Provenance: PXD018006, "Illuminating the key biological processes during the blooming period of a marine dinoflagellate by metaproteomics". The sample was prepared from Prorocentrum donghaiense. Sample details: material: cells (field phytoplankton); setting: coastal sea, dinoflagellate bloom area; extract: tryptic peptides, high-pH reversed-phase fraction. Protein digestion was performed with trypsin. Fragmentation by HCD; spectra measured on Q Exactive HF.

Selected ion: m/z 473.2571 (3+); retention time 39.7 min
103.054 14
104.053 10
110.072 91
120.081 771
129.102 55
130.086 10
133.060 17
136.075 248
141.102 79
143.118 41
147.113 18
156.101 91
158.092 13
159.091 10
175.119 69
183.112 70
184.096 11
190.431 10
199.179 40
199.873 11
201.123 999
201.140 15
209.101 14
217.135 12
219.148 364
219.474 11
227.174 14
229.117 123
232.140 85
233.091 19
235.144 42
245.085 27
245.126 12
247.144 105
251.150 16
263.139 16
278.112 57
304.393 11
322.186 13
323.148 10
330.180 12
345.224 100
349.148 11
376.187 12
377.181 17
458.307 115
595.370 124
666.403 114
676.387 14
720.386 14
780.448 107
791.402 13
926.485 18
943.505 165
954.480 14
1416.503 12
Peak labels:
ion	m/z
y1	175.119
y2	232.140
y3	345.224
y4	458.307
y5	595.370
y6	666.403
y7	780.448
y8	943.505
b2	229.117
b3	376.187
y1-17	158.092
y8-17	926.485
a2	201.123
int. LI-28	199.179
int. AH	209.101
int. FV-28	219.148
int. LI	227.174
int. VY-28	235.144
int. FV	247.144
int. HL	251.150
int. VY	263.139
int. YN	278.112
int. AHL	322.186
int. NAH	323.148
int. YNA	349.148
int. VYN	377.181
imm H	110.072
imm F	120.081
imm Y	136.075
First choice: DIFVYNAHLIGR
Confidence: 0.99
PTMs: none
Elemental formula: C66H100N18O17
Explained intensity: 86%
Precursor neutral mass: 1416.749 Da
Order taken from the database: D1-I2